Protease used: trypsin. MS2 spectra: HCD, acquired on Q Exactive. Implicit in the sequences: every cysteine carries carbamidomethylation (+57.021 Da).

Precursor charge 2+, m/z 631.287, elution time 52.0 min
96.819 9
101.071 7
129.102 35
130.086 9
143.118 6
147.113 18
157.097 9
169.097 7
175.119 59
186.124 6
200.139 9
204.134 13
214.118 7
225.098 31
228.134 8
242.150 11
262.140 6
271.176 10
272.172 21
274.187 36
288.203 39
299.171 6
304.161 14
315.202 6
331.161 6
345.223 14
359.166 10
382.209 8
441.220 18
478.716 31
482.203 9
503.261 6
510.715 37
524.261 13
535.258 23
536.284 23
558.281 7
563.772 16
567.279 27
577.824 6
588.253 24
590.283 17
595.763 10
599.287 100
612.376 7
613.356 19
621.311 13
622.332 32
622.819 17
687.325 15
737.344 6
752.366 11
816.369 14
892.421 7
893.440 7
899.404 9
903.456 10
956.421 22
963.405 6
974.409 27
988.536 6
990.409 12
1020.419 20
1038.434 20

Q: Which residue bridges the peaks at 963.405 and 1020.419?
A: A difference of 57.014 is observed; it matches glycine (G), residue mass 57.021.

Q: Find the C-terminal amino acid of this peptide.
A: Arginine [R].

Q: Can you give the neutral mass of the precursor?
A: By the relation M = (m/z − 1.00728) × 2, M is 1260.559 Da.

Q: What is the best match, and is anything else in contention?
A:
#1 AGLGM[Oxidation]EVM[Oxidation]HER (99%)

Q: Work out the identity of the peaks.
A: a2 101.071 | y1 175.119 | int. GLG 228.134 | b3 242.150 | a4 271.176 | b4 299.171 | y2 304.161 | b5-CH4SO 382.209 | y3 441.220 | y8-CH4SO 2+ 478.716 | y7 2+ 482.203 | y8 2+ 510.715 | y10-CH4SO 2+ 563.772 | y4 588.253 | y10 2+ 595.763 | precursor-CH4SO 2+ 599.287 | y5 687.325 | y6-CH4SO 752.366 | y6 816.369 | y7-CH4SO 899.404 | y8-CH4SO 956.421 | y7 963.405 | y8 1020.419

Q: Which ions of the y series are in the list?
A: y1, y2, y3, y4, y5, y6, y7, y8 and y10.

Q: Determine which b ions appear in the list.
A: b3 and b4.

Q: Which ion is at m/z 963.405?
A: The peak at m/z 963.405 is the ion y7, which here means the last 7 residues (MEVMHER), charge 1+.

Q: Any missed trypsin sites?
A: None present.